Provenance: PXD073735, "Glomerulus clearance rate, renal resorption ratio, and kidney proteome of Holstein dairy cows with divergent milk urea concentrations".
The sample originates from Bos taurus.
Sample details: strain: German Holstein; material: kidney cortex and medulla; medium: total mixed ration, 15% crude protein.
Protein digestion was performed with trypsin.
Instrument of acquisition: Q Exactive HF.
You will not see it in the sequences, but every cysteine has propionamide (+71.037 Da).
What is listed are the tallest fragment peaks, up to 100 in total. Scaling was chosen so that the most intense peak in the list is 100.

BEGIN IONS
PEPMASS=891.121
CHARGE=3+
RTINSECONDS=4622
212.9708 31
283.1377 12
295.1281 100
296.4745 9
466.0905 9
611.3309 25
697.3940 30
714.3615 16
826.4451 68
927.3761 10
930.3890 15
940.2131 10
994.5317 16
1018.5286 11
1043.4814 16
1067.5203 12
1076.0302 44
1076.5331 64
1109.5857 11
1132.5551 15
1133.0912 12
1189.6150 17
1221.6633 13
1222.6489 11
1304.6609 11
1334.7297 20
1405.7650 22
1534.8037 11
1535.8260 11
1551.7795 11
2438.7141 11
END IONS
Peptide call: RAAGEVIEPANLLAEEKDEDLLFE
Confidence in the match: 90%
Modified residues: none; Chemical formula: C117H187N29O42; Theoretical neutral mass: 2670.3388 Da; Bond coverage: 11 of 23; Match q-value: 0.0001; Species: Bos taurus; Precursor neutral mass: 2670.341 Da
Assigned peaks:
ion	m/z
y2 +FE	295.1281
b7	697.3940
b8 +E	826.4451
b10 +PA	994.5317
b12 +NL	1221.6633
b12²⁺	611.3309
b13 +L	1334.7297
b14 +A	1405.7650
b15 +E	1534.8037
b19²⁺	1018.5286
b20²⁺ +D	1076.0302
b21²⁺ +L	1132.5551
b20-NH3²⁺	1067.5203
PAN internal	283.1377
b20²⁺ isotope	1076.5331